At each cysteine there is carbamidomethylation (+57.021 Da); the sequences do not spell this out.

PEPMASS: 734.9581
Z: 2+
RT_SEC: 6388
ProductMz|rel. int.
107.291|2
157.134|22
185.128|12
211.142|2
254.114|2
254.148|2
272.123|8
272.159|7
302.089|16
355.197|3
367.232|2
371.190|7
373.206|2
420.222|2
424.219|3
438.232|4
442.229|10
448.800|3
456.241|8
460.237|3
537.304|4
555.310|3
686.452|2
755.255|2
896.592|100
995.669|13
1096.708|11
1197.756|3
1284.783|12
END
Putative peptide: AISTTVPIIILTAR
Reliability: 90%
Next best: nothing close
Calculated mass: 1467.9025 Da
Intensity explained: 76%
Bond coverage: 6 of 13
Measured neutral mass: 1467.902 Da
Explained peaks:
  896.59 y(8)
  157.13 a(2)
  995.67 y(9)
  1284.78 y(12)
  185.13 b(2)
  1096.71 y(10)
  456.24 b(5)-H2O
  272.16 b(3)
  555.31 b(6)-H2O
  355.20 b(4)-H2O
  448.80 y(8) 2+
  1197.76 y(11)
  686.45 y(6)
  211.14 PI internal
  254.15 b(3)-H2O
  373.21 b(4)

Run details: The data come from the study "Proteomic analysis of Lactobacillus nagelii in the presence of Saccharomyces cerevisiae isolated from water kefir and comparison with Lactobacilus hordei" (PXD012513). Sample conditions: organism: Liquorilactobacillus hordei; strain: TMW 1.1822; material: whole culture cells; treatment: none (single culture); time: 10 hour; medium: water kefir medium. Proteins were subjected to digestion with trypsin. Measured on Q Exactive HF (HCD).